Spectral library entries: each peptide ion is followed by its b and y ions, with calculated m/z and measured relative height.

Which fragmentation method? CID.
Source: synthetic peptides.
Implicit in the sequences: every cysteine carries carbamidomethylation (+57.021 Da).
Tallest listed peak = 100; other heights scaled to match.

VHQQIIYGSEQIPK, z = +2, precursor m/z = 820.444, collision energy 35
237.1346	10 (b2)
244.1656	15 (y2)
357.2496	10 (y3)
365.1932	15 (b3)
485.3082	5 (y4)
493.2518	10 (b4)
578.2933	100 (b10²⁺)
606.3358	40 (b5)
614.3508	10 (y5)
642.3226	5 (b11²⁺)
701.3828	10 (y6)
702.3801	15 (y12²⁺)
719.4199	45 (b6)
747.3910	5 (b13²⁺)
758.4043	65 (y7)
770.9095	40 (y13²⁺)
882.4832	40 (b7)
921.4677	60 (y8)
939.5047	10 (b8)
1026.5367	5 (b9)
1034.5516	60 (y9)
1147.6357	25 (y10)
1155.5793	5 (b10)
1275.6943	30 (y11)
1283.6378	15 (b11)
1396.7219	75 (b12)
1403.7529	50 (y12)

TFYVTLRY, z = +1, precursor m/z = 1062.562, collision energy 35
338.1823	4 (y2)
412.1867	18 (b3)
451.2664	6 (y3)
511.2551	8 (b4)
552.3140	4 (y4)
612.3028	8 (b5)
651.3824	6 (y5)
725.3868	6 (b6)
814.4457	7 (y6)
881.4880	100 (b7)
961.5142	8 (y7)

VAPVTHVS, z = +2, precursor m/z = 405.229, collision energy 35
171.1128	7 (b2)
268.1656	1 (b3)
320.1767	100 (y6²⁺)
352.7081	1 (b7²⁺)
355.6952	1 (y7²⁺)
639.3461	21 (y6)

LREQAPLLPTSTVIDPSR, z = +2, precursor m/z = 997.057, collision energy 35
359.2037	37 (y3)
399.2350	1 (b3)
598.3307	2 (b5)
866.4856	1 (b16²⁺)
921.5516	6 (b8)
940.5154	4 (y17²⁺)
975.5106	12 (y9)
1072.5634	8 (y10)
1185.6473	2 (y11)
1395.7842	9 (y13)
1406.8002	1 (b13)
1466.8213	2 (y14)
1519.8843	2 (b14)
1634.9113	100 (b15)
1723.9225	2 (y16)

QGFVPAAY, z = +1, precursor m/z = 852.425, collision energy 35
253.1183	2 (y2)
333.1557	6 (b3)
421.2082	100 (y4)
432.2242	10 (b4)
520.2766	8 (y5)
529.2769	1 (b5)
600.3140	8 (b6)
671.3511	37 (b7)

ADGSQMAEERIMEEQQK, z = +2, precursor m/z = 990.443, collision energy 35
403.2299	1 (y3)
532.2725	7 (y4)
661.3151	6 (y5)
724.8109	1 (b13²⁺)
761.3554	2 (y12²⁺)
789.3322	1 (b14²⁺)
790.3036	1 (b8)
792.3557	5 (y6)
825.3847	2 (y13²⁺)
853.3615	2 (b15²⁺)
897.4114	100 (y15²⁺)
905.4397	3 (y7)
917.3907	3 (b16²⁺)
954.9249	2 (y16²⁺)
1061.5408	6 (y8)
1075.4473	5 (b10)
1188.5314	6 (b11)
1190.5834	8 (y9)
1319.6260	17 (y10)
1390.6631	5 (y11)
1448.6144	16 (b13)
1521.7036	2 (y12)
1577.6570	11 (b14)
1705.7156	7 (b15)
1833.7742	2 (b16)

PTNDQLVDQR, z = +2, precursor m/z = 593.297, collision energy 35
199.1077	3 (b2)
303.1775	93 (y2)
313.1506	5 (b3)
379.7114	4 (y6²⁺)
418.2045	30 (y3)
428.1776	34 (b4)
437.2249	2 (y7²⁺)
494.2463	13 (y8²⁺)
517.2729	24 (y4)
544.7702	7 (y9²⁺)
556.2361	10 (b5)
630.3569	20 (y5)
669.3203	7 (b6)
758.4155	25 (y6)
768.3887	14 (b7)
873.4424	10 (y7)
883.4156	100 (b8)
987.4854	33 (y8)
1011.4742	2 (b9)
1088.5331	7 (y9)

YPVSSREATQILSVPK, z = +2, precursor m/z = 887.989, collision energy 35
343.2340	8 (y3)
360.1918	3 (b3)
430.2660	9 (y4)
445.7220	4 (b8²⁺)
447.2238	3 (b4)
478.7924	12 (y9²⁺)
496.2458	2 (b9²⁺)
534.2559	2 (b5)
543.3501	10 (y5)
560.2751	17 (b10²⁺)
616.8171	24 (b11²⁺)
621.3643	3 (y11²⁺)
656.4341	8 (y6)
664.8802	6 (y12²⁺)
673.3591	12 (b12²⁺)
690.3569	7 (b6)
708.3963	66 (y13²⁺)
716.8752	14 (b13²⁺)
757.9305	19 (y14²⁺)
766.4094	28 (b14²⁺)
784.4927	8 (y7)
806.4568	9 (y15²⁺)
814.9358	22 (b15²⁺)
819.3995	20 (b7)
890.4366	1 (b8)
956.5775	12 (y9)
991.4843	5 (b9)
1085.6201	4 (y10)
1119.5430	14 (b10)
1232.6270	15 (b11)
1241.7212	2 (y11)
1328.7533	4 (y12)
1345.7111	19 (b12)
1415.7853	8 (y13)
1432.7430	13 (b13)
1514.8536	7 (y14)
1531.8115	100 (b14)

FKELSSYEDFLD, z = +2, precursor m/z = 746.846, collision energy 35
247.1288	13 (y2)
276.1707	12 (b2)
346.6843	1 (b6²⁺)
394.1973	7 (y3)
405.2133	7 (b3)
509.2242	6 (y4)
518.2973	41 (b4)
550.2507	5 (b9²⁺)
605.3293	37 (b5)
623.7850	40 (b10²⁺)
638.2668	22 (y5)
673.3115	7 (y11²⁺)
680.3270	93 (b11²⁺)
692.3614	25 (b6)
801.3301	18 (y6)
855.4247	38 (b7)
888.3622	20 (y7)
975.3942	33 (y8)
984.4673	38 (b8)
1088.4783	8 (y9)
1099.4943	35 (b9)
1217.5209	13 (y10)
1246.5626	100 (b10)
1359.6467	4 (b11)

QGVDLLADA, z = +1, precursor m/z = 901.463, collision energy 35
400.1827	18 (b4)
502.2871	7 (y5)
513.2667	16 (b5)
626.3508	38 (b6)
697.3879	64 (b7)
716.3825	4 (y7)
812.4149	100 (b8)

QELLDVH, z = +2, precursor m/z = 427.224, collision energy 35
156.0768	7 (y1)
255.1452	58 (y2)
258.1085	7 (b2)
298.6738	23 (y5²⁺)
363.1951	2 (y6²⁺)
370.1721	100 (y3)
371.1925	21 (b3)
483.2562	33 (y4)
484.2766	8 (b4)
596.3402	28 (y5)
599.3035	22 (b5)
698.3719	3 (b6)